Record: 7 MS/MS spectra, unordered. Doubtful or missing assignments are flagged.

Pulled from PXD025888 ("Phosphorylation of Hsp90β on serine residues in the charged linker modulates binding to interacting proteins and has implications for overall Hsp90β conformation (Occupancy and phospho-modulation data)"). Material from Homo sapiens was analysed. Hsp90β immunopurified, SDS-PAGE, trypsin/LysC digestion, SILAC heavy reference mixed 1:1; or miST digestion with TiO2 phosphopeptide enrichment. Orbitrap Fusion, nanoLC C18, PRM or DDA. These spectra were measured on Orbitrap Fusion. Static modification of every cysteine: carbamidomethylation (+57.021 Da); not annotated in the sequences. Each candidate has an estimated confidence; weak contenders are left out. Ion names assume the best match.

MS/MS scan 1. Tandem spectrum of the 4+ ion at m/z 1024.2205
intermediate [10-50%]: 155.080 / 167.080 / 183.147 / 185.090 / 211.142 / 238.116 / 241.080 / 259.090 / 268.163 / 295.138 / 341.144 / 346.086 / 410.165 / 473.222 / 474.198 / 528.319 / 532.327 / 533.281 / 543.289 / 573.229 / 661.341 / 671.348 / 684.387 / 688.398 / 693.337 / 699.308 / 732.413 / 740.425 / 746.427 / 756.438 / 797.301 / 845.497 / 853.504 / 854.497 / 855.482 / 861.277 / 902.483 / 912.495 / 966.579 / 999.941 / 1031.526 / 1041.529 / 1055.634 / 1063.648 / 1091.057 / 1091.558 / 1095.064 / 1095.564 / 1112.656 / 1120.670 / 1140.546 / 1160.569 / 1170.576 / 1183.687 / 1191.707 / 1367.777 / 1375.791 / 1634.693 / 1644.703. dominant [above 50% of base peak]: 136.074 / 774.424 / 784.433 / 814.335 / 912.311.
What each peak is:
740.425,y6
853.504,y7
1063.648,y9
532.327,y9 2+
1120.670,y10
1191.707,y11
1375.791,y13
688.398,y13 2+
268.163,b2
543.289,b4
671.348,b5
784.433,b6
912.495,b7
1041.529,b8
1170.576,b9
1644.703,b13
1095.064,y21-H3PO4 2+
699.308,b11-NH3 2+
814.335,b13-NH3 2+
756.438,a6
155.080,internal-PG
167.080,internal-PS-H2O
183.147,internal-PL-CO
185.090,internal-PS
211.142,internal-PL
241.080,internal-EE-H2O
259.090,internal-EE
341.144,internal-PQD
346.086,internal-DDD
473.222,internal-LTEE
136.074,imm Y
854.497,y7 isotope
1095.564,y21-H3PO4 2+ isotope
Leading candidate: R(+10.01)TFQQIQEEEDDDYPGSYS(+79.97)PQDPSAGPLLTEELIK(+8.01)
Reliability: 0.75
Competing matches: R(+10.01)TFQQIQEEEDDDYPGS(+79.97)YSPQDPSAGPLLTEELIK(+8.01) 0.20

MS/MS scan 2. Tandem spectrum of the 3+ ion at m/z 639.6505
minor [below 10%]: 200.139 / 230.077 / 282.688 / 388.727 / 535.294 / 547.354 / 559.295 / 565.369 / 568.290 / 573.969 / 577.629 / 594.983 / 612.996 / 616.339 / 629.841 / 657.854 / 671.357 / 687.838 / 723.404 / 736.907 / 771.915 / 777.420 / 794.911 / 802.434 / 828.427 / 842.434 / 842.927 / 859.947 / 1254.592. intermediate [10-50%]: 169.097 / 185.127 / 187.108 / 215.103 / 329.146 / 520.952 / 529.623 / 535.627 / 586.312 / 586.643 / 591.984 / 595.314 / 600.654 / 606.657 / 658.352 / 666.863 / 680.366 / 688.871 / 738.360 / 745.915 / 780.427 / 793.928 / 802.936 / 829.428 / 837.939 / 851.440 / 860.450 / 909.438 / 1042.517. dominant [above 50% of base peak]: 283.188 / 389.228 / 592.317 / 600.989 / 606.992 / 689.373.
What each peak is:
185.127,y1
565.369,y4
283.188,y4 2+
389.228,y6 2+
687.838,y10 2+
738.360,y11 2+
794.911,y12 2+
568.290,y13 3+
909.438,y14 2+
215.103,b2
329.146,b3
547.354,y4-H2O
689.373,y11-H3PO4 2+
745.915,y12-H3PO4 2+
802.936,y13-H3PO4 2+
842.927,y13-H2O 2+
860.450,y14-H3PO4 2+
1042.517,b9-H3PO4
1254.592,b11-H3PO4
187.108,a2
606.992,precursor-H3PO4 3+
230.077,internal-DN
Leading candidate: VDNLTYR(+10.01)TS(+79.97)PDTLR(+10.01)R(+10.01)
Reliability: 0.95

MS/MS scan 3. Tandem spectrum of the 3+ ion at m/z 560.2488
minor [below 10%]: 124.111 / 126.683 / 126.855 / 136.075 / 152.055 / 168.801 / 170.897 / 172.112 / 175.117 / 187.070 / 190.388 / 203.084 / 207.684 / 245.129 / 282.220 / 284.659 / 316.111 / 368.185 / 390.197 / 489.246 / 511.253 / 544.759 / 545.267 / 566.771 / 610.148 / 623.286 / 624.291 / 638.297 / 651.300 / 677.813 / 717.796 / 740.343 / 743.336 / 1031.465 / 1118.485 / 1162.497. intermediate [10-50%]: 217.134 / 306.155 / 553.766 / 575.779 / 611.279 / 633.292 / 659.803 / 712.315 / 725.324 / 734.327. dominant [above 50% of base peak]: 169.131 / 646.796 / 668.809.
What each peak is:
175.117,y1
306.155,y2
717.796,y11 2+
245.129,b2
623.286,y5-H3PO4
390.197,y6-H3PO4 2+
511.253,y8-H3PO4 2+
575.779,y9-H3PO4 2+
633.292,y10-H3PO4 2+
668.809,y11-H3PO4 2+
734.327,y12-H3PO4 2+
544.759,b9-NH3 2+
638.297,b11-H3PO4 2+
217.134,a2
187.070,internal-AD
203.084,internal-MA
316.111,internal-ADE
545.267,b9-NH3 2+ isotope
Leading candidate: LMADELERFTS(+79.97)MR
Reliability: 0.85
Competing matches: LMADELERFT(+79.97)SMR 0.15

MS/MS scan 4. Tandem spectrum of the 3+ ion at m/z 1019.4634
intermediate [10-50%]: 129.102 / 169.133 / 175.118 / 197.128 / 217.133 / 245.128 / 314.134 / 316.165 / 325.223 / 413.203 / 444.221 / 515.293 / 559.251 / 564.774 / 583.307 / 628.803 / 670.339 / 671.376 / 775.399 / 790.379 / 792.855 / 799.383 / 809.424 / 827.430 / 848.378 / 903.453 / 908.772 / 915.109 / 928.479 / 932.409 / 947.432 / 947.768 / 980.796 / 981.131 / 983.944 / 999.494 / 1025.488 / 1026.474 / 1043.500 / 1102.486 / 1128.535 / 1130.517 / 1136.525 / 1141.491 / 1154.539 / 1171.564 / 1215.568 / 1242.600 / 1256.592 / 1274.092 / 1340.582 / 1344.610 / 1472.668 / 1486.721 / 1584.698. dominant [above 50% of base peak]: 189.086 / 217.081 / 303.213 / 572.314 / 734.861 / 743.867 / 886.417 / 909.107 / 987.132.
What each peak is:
303.213,y2
515.293,y4
572.314,y5
671.376,y6
1141.491,y10
1340.582,y12
1584.698,y14
792.855,y14 2+
947.432,y25 3+
217.081,b2
314.134,b3
413.203,b4
670.339,b6
799.383,b7
886.417,b8
1102.486,b10
1215.568,b11
1344.610,b12
1472.668,b13
129.102,y1-H2O
827.430,y8-H3PO4
928.479,y9-H3PO4
1043.500,y10-H3PO4
1171.564,y11-H3PO4
1242.600,y12-H3PO4
1486.721,y14-H3PO4
743.867,y14-H3PO4 2+
848.378,y15-NH3 2+
189.086,a2
169.133,internal-PV-CO
197.128,internal-PV
217.133,internal-PF-CO
245.128,internal-PF
316.165,internal-PFA
325.223,internal-PVK
444.221,internal-QPFA
559.251,internal-PFAQD
583.307,internal-PVKEE
947.768,y25 3+ isotope
Leading candidate: SEPVKEESSELEQPFAQDTSS(+79.97)VGPDRK
Reliability: 0.65
Competing matches: SEPVKEESSELEQPFAQDTS(+79.97)SVGPDRK 0.30

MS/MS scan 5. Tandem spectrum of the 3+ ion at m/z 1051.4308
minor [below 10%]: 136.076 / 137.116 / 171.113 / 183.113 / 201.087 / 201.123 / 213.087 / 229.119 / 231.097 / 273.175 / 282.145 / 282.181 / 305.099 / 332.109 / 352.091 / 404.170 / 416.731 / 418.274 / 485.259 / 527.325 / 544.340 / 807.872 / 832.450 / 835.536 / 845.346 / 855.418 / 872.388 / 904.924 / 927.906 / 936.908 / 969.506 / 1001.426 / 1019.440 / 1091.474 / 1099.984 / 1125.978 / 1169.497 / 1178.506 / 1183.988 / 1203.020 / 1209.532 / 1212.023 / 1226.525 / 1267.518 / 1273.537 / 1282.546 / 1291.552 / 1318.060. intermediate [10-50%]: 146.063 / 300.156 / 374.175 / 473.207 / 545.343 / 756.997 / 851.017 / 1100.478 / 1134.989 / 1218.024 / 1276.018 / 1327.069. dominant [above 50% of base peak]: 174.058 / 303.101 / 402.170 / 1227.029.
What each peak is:
282.181,y2
545.343,y4
273.175,y4 2+
832.450,y7
416.731,y7 2+
969.506,y8
485.259,y8 2+
807.872,y13 2+
872.388,y14 2+
936.908,y15 2+
1001.426,y16 2+
1100.478,y18 2+
1183.988,y19 2+
1276.018,y21 2+
174.058,b1
303.101,b2
402.170,b3
473.207,b4
527.325,y4-H2O
927.906,y15-H2O 2+
1091.474,y18-H2O 2+
1134.989,y19-H3PO4 2+
1178.506,y20-H3PO4 2+
1227.029,y21-H3PO4 2+
1267.518,y21-NH3 2+
1291.552,y22-H3PO4 2+
1327.069,y23-H3PO4 2+
146.063,a1
374.175,a3
171.113,internal-VA
201.087,internal-AE
201.123,internal-EV-CO
213.087,internal-TE-H2O
229.119,internal-EV
231.097,internal-TE
282.145,internal-EVA-H2O
300.156,internal-EVA
352.091,internal-PSS(+79.97)
Leading candidate: (+42.01)-MEVAEPSS(+79.97)PTEEEEEEEEHSAEPR(+10.01)PR(+10.01)
Reliability: 0.95

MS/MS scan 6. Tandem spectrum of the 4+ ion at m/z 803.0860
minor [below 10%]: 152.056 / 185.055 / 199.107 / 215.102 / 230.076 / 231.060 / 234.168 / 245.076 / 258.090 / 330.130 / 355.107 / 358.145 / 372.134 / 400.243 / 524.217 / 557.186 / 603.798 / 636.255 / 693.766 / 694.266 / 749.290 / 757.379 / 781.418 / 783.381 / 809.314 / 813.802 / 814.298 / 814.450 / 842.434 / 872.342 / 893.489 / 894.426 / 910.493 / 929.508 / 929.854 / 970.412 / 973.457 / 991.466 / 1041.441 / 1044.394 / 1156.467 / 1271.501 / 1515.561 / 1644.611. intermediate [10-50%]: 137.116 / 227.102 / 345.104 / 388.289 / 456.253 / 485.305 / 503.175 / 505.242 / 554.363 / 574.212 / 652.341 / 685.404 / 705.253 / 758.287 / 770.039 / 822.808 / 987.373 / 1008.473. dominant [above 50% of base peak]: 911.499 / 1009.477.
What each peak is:
388.289,y3
652.341,y5
783.381,y6
1009.477,y8
505.242,y8 2+
258.090,b2
372.134,b3
503.175,b4
574.212,b5
705.253,b6
970.412,b8
1041.441,b9
1156.467,b10
1271.501,b11
636.255,b11 2+
693.766,b12 2+
1515.561,b13
758.287,b13 2+
1644.611,b14
822.808,b14 2+
872.342,b15 2+
929.854,b16 2+
987.373,b17 2+
1044.394,b18 2+
137.116,y1-H2O
554.363,y5-H3PO4
685.404,y6-H3PO4
814.450,y7-H3PO4
911.499,y8-H3PO4
991.466,y8-H2O
456.253,y8-H3PO4 2+
355.107,b3-NH3
557.186,b5-NH3
813.802,b14-H2O 2+
814.298,b14-NH3 2+
199.107,internal-PE-CO
215.102,internal-VD
227.102,internal-PE
230.076,internal-DN
231.060,internal-DD
234.168,internal-PK(+8.01)
245.076,internal-DE
330.130,internal-VDD
345.104,internal-DDN
358.145,internal-PEM
694.266,b12 2+ isotope
Leading candidate: CPNMAMK(+8.01)EADDDEEVDDNIPEMPS(+79.97)PK(+8.01)K(+8.01)
Reliability: 0.95

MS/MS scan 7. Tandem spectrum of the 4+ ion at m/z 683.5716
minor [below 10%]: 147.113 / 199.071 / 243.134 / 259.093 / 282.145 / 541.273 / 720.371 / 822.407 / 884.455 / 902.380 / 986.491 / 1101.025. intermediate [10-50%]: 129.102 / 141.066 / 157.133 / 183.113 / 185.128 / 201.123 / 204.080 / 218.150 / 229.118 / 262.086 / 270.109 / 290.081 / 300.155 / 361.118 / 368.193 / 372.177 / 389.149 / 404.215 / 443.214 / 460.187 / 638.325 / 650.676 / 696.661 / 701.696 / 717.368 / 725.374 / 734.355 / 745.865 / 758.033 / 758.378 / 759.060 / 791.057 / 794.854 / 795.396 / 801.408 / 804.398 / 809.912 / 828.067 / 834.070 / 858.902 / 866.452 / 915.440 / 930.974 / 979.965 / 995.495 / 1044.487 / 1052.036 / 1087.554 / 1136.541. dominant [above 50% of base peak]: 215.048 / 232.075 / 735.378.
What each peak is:
147.113,y1
218.150,y2
404.215,y4
541.273,y5
638.325,y6
735.378,y7
368.193,y7 2+
794.854,y14 2+
858.902,y15 2+
979.965,y17 2+
1044.487,y18 2+
696.661,y18 3+
1101.025,y19 2+
734.355,y19 3+
1136.541,y20 2+
758.033,y20 3+
791.057,y21 3+
834.070,y22 3+
232.075,b2
361.118,b3
460.187,b4
129.102,y1-H2O
201.123,y2-NH3
717.368,y7-H2O
804.398,y8-H3PO4
745.865,y14-H3PO4 2+
809.912,y15-H3PO4 2+
866.452,y16-H3PO4 2+
930.974,y17-H3PO4 2+
995.495,y18-H3PO4 2+
1052.036,y19-H3PO4 2+
1087.554,y20-H3PO4 2+
204.080,a2
157.133,internal-AL-CO
185.128,internal-AL
229.118,internal-EV
243.134,internal-LE
259.093,internal-EE
262.086,internal-CE-CO
282.145,internal-EVA-H2O
290.081,internal-CE
300.155,internal-EVA
372.177,internal-LEE
389.149,internal-CEV
443.214,internal-ALEE
758.378,y20 3+ isotope
Leading candidate: ACEVALEEIKAETEKQS(+79.97)PPHGEAK
Reliability: 0.90
Competing matches: ACEVALEEIKAET(+79.97)EKQSPPHGEAK 0.05